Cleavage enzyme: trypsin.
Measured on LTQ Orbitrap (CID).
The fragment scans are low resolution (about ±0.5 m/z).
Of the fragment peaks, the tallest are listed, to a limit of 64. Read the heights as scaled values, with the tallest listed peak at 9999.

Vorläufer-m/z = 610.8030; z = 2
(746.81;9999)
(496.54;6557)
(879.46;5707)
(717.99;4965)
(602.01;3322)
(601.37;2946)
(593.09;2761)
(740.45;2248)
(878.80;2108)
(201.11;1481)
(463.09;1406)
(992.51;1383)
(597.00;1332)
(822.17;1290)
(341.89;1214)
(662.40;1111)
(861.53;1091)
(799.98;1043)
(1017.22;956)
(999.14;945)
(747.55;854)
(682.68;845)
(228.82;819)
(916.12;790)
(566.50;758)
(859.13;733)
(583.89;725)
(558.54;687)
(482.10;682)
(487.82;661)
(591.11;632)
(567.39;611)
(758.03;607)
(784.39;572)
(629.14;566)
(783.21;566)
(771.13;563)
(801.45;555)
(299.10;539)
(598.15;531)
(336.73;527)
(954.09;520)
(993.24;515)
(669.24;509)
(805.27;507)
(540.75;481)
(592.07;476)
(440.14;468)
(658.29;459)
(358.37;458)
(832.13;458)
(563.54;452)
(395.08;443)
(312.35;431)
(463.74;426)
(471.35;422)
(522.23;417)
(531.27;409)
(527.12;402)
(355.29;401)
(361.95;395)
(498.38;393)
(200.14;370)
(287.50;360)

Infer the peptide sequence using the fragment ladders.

The precursor has m/z 610.8030 and charge 2+, which gives a neutral mass of 1219.591 Da.

y series read C-terminus first; origin at water plus a proton (19.018):
y? 361.95: +342.93 = residues not identified by this step
y? 463.09: +101.14 = T
y? 591.11: +128.02 = K/Q
y? 662.40: +71.29 = A
y? 822.17: +159.77 = C(+57.02)
y? 879.46: +57.29 = G
y? 992.51: +113.05 = L/I
From the final y ion to the whole peptide (MH+): 228.09 = tentatively D + L/I, or E + V, or M + P, or N + N, order unknown

Starting from a proton (1.007), the b series reads from the N-terminus:
b2 228.82: +227.81 = tentatively D + L/I, or E + V, or M + P, or N + N, order unknown
b3 341.89: +113.07 = L/I
b? 758.03: +416.14 = residues not identified by this step
b? 859.13: +101.10 = T
b? 916.12: +56.99 = G
b? 1017.22: +101.10 = T
Remaining mass between the last b ion and MH+ - H2O: 185.37 = tentatively A + N, or G + K/Q, order unknown

So far the sequence reads <227.81>LGC(cam)A(K/Q)TGT<185.37>, with masses in place of the unread parts. Read L as L or I.

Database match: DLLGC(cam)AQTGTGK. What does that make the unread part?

227.81 = DL (calculated 228.111)
185.37 = GK (calculated 185.116)
The whole peptide comes to 1219.587 Da, against 1219.591 measured.

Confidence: 0.99
Ion assignments:
mz,ion
201.11,a2
228.82,b2
341.89,b3
361.95,y4
463.09,y5
496.54,y10 2+
591.11,y6
602.01,precursor-H2O 2+
662.40,y7
758.03,b7
822.17,y8
859.13,b8
879.46,y9
916.12,b9
992.51,y10
999.14,b10-H2O
1017.22,b10